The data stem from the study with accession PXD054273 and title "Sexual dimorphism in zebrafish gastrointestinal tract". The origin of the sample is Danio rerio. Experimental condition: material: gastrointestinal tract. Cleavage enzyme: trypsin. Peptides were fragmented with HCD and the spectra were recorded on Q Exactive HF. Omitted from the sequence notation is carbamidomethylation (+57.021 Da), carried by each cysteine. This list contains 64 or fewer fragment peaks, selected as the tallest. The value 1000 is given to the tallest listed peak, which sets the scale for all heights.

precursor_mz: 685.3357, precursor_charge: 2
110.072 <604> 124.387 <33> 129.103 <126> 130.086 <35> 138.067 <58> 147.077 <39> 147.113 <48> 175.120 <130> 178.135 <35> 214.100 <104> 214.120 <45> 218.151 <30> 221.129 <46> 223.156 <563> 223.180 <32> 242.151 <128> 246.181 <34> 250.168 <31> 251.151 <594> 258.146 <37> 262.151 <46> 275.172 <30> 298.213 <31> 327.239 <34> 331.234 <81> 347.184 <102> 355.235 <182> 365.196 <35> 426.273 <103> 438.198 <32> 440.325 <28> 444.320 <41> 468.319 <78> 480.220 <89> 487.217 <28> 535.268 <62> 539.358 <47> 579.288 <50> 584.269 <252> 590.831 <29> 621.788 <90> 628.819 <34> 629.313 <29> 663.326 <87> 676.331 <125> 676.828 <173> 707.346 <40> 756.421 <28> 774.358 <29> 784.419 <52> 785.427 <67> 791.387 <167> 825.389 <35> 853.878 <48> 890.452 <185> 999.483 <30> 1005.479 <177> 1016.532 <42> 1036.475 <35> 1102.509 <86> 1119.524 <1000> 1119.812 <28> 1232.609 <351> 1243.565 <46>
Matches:
1) HLNDVQQCLSR 99%
Chemical formula: C55H92N20O19S
Monoisotopic mass: 1368.6568 Da
Precursor mass error: +0.0 ppm
Share of listed intensity explained: 66%
Backbone bonds with an ion: 9 of 10
Source protein: Uncharacterized protein isoform X1 (LOC100330485, A0A8M9PY66)
Protein positions: 300-310
Measured neutral mass: 1368.657 Da
Order not shown by the fragments: C8-L9
Ions assigned:
110.072 <604> [imm. H] 124.387 <33> [?] 129.103 <126> [?] 130.086 <35> [?] 138.067 <58> [?] 147.077 <39> [?] 147.113 <48> [?] 175.120 <130> [y1] 178.135 <35> [?] 214.100 <104> [?] 214.120 <45> [?] 218.151 <30> [?] 221.129 <46> [?] 223.156 <563> [a2] 223.180 <32> [?] 242.151 <128> [?] 246.181 <34> [?] 250.168 <31> [?] 251.151 <594> [b2] 258.146 <37> [?] 262.151 <46> [y2] 275.172 <30> [?] 298.213 <31> [?] 327.239 <34> [?] 331.234 <81> [?] 347.184 <102> [b3-18] 355.235 <182> [?] 365.196 <35> [b3] 426.273 <103> [?] 438.198 <32> [?] 440.325 <28> [?] 444.320 <41> [?] 468.319 <78> [?] 480.220 <89> [b4] 487.217 <28> [?] 535.268 <62> [y4] 539.358 <47> [?] 579.288 <50> [b5] 584.269 <252> [?] 590.831 <29> [?] 621.788 <90> [?] 628.819 <34> [?] 629.313 <29> [?] 663.326 <87> [y5] 676.331 <125> [prec-18^2] 676.828 <173> [prec-17^2] 707.346 <40> [b6] 756.421 <28> [?] 774.358 <29> [y6-17] 784.419 <52> [?] 785.427 <67> [?] 791.387 <167> [y6] 825.389 <35> [?] 853.878 <48> [?] 890.452 <185> [y7] 999.483 <30> [?] 1005.479 <177> [y8] 1016.532 <42> [?] 1036.475 <35> [?] 1102.509 <86> [y9-17] 1119.524 <1000> [y9] 1119.812 <28> [?] 1232.609 <351> [y10] 1243.565 <46> [?]